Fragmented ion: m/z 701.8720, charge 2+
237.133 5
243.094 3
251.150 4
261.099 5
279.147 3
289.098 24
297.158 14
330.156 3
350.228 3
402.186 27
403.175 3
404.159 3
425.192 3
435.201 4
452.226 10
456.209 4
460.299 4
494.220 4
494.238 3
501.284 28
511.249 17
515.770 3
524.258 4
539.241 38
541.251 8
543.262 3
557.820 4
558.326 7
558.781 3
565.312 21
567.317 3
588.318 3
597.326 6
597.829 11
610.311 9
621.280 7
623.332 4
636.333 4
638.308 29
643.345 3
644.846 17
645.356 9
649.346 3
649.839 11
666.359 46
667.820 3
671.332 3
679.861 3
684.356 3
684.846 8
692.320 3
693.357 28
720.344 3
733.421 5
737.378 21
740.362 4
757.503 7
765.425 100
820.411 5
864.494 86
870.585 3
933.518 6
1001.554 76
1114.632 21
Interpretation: NC[+71.0371]LHVVTLYNR
Est. probability: 99%
PTMs: propionamide on C2
Precursor mass error: +7.7 ppm
Cleavages seen: 8 of 10
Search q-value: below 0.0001
Protein: Glycogen phosphorylase, brain form (PYGB, P11216)
Location: 580-590
Organism: Homo sapiens
Peptide ends: one end was not made by the enzyme
Labelled peaks:
int HV	237.133
int LH	251.150
a(2)	261.099
b(2)	289.098
b(3)	402.186
y(3)-NH3	435.201
y(3)	452.226
y(8)^2	501.284
a(4)	511.249
b(4)	539.241
y(9)^2	557.820
y(4)	565.312
a(5)	610.311
b(5)-NH3	621.280
y(10)-NH3^2	636.333
b(5)	638.308
y(10)^2	644.846
y(5)	666.359
precursor-NH3^2	693.357
b(6)-NH3	720.344
b(6)	737.378
y(6)	765.425
b(7)-H2O	820.411
y(7)	864.494
y(8)	1001.554
y(9)	1114.632

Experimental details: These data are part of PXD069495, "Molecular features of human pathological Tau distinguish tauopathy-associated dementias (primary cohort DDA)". Species sampled: Homo sapiens. Recorded for this sample: material: cerebral cortex; clinical group: chronic traumatic encephalopathy; extract: sarkosyl-insoluble fraction. Cleaved with trypsin. Recorded on timsTOF Pro.